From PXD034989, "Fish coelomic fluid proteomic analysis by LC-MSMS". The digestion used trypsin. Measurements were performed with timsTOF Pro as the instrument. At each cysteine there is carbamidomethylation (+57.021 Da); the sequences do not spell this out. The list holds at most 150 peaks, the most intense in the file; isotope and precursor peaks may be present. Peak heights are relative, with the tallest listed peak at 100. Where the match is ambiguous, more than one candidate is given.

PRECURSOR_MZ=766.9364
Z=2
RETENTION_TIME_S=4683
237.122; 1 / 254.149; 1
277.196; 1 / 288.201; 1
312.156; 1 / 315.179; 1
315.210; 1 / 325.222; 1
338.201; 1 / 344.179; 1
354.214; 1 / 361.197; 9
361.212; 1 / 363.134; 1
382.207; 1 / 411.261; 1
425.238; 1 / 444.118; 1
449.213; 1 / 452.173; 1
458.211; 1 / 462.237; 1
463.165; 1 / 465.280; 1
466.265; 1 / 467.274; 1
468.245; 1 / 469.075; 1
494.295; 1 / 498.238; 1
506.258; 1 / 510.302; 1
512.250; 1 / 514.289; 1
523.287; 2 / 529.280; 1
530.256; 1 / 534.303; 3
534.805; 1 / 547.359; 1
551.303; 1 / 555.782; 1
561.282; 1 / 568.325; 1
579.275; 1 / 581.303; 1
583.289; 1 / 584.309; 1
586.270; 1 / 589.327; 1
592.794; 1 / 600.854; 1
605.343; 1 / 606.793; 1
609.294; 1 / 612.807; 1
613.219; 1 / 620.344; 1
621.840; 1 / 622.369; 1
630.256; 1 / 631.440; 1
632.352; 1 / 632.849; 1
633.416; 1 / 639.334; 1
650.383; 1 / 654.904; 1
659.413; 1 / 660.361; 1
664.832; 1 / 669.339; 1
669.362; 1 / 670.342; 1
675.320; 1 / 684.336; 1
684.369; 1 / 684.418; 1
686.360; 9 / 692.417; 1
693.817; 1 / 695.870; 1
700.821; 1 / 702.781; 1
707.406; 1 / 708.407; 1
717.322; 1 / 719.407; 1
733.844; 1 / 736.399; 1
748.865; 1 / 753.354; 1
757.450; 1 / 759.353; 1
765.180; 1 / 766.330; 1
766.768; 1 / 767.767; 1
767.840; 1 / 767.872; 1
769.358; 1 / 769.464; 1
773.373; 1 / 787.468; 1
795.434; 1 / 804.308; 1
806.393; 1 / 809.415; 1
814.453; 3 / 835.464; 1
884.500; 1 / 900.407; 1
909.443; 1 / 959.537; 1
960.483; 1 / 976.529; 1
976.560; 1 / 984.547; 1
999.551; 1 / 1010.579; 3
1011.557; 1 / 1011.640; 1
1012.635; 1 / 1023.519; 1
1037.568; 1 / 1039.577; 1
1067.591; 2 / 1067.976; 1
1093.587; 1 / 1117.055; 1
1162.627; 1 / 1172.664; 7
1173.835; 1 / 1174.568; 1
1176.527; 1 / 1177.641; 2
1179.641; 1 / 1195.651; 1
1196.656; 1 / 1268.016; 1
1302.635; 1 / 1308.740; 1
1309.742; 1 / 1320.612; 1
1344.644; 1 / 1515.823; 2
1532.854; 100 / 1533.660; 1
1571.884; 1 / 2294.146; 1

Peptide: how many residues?
The peptide is 13 residues long.

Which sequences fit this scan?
{"[-17.0265]-QLLQGPVKPLDWR": "high"}

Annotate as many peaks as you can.
361.197 y2, 686.360 y5, 814.453 y6, 1010.579 y8, 1067.591 y9, 534.303 y9++, 1195.651 y10, 1308.740 y11, 466.265 b4, 523.287 b5, 620.344 b6, 719.407 b7, 1172.664 b11, 458.211 y3-H2O, 669.339 y5-NH3, 1177.641 y10-H2O, 589.327 y10-H2O++, 506.258 b5-NH3, 1532.854 precursor, 254.149 int GPV, 325.222 int PVK, 382.207 int QGPV, 512.250 int PLDW, 650.383 int PVKPLD, 534.805 y9++ M+1, 1309.742 y11 M+1

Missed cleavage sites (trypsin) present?
No missed cleavages.

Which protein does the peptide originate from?
Zona pellucida sperm-binding protein 3 (A0A8C1WTU1, Cyprinus carpio), residues 81 to 93; it is shared, with other genes numbering 4.

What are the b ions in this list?
b4, b5, b6, b7 and b11.